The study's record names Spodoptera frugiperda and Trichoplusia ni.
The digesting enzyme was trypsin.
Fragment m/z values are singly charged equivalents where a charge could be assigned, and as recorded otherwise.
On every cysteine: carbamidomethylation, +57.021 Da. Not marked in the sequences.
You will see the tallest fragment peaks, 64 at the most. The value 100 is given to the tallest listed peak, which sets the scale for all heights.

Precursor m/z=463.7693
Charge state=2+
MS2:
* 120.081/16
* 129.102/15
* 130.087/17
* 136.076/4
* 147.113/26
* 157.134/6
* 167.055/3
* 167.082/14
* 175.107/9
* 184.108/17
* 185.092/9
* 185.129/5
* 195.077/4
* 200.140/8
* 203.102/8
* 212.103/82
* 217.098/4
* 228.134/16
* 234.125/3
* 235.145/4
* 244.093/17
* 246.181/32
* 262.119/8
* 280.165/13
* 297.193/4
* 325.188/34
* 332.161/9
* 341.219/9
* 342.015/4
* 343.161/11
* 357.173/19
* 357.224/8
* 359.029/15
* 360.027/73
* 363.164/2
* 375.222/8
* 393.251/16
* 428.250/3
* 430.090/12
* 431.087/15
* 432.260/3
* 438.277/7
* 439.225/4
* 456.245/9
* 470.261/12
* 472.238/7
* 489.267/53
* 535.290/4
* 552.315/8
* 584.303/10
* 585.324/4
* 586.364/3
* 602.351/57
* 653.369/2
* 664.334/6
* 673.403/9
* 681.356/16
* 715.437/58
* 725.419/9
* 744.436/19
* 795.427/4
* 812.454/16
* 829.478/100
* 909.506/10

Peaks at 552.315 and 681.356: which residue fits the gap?
It works out to 129.041, which fits glutamate (E) (residue mass 129.043).

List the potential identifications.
{"PNIINEVK": "99%"}

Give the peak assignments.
{"829.478": "y7", "212.103": "b2", "715.437": "y6", "602.351": "y5", "489.267": "y4", "325.188": "b3", "246.181": "y2", "147.113": "y1", "244.093": "NE internal", "130.087": "y1-NH3", "184.108": "a2", "681.356": "b6", "812.454": "y7-NH3", "228.134": "NI internal", "129.102": "y1-H2O", "470.261": "IINE internal", "343.161": "NEV internal", "341.219": "NII internal", "456.245": "INEV internal", "200.140": "NI-CO internal", "375.222": "y3", "552.315": "b5", "472.238": "y4-NH3", "664.334": "b6-NH3", "535.290": "b5-NH3", "195.077": "b2-NH3", "297.193": "a3", "585.324": "y5-NH3"}

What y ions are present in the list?
y1, y2, y3, y4, y5, y6 and y7.

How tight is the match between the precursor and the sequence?
Calculation gives m/z 463.7689, hence an error of +0.8 ppm.

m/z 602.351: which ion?
You are looking at y5 at m/z 602.351, which corresponds to the last 5 residues (INEVK), charge 1+.